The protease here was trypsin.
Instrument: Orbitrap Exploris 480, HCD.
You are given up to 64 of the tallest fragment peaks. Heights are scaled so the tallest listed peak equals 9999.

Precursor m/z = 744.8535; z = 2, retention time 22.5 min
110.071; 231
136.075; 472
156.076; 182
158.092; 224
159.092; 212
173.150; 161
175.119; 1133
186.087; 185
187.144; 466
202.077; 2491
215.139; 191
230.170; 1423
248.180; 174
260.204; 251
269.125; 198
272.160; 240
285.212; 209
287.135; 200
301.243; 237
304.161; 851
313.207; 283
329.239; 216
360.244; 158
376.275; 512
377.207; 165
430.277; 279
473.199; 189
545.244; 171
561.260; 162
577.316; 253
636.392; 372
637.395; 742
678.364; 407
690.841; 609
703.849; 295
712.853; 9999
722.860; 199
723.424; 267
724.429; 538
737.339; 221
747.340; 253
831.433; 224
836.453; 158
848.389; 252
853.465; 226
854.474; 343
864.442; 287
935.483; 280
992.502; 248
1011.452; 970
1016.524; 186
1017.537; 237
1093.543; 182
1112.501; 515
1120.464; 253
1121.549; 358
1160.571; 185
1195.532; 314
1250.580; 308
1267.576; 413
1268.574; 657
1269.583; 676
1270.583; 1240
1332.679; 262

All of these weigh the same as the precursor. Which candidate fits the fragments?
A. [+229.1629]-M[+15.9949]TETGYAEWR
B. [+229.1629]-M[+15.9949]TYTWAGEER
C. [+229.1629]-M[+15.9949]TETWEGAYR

Selected: B, [+229.1629]-M[+15.9949]TYTWAGEER. Matched b and y ions by option: 4 for A, 8 for B and 4 for C.

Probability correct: 99%
Annotation: [(136.075, "imm Y"), (158.092, "y1-17"), (159.092, "imm W"), (175.119, "y1"), (230.170, "whole tag"), (287.135, "y2-17"), (304.161, "y2"), (377.207, "b1"), (473.199, "y4-17"), (561.260, "y5"), (577.316, "b3-64"), (678.364, "b4-64"), (712.853, "p-64(2+)"), (747.340, "y6"), (848.389, "y7"), (864.442, "b5-64"), (935.483, "b6-64"), (992.502, "b7-64"), (1011.452, "y8"), (1112.501, "y9"), (1121.549, "b8-64"), (1250.580, "b9-64")]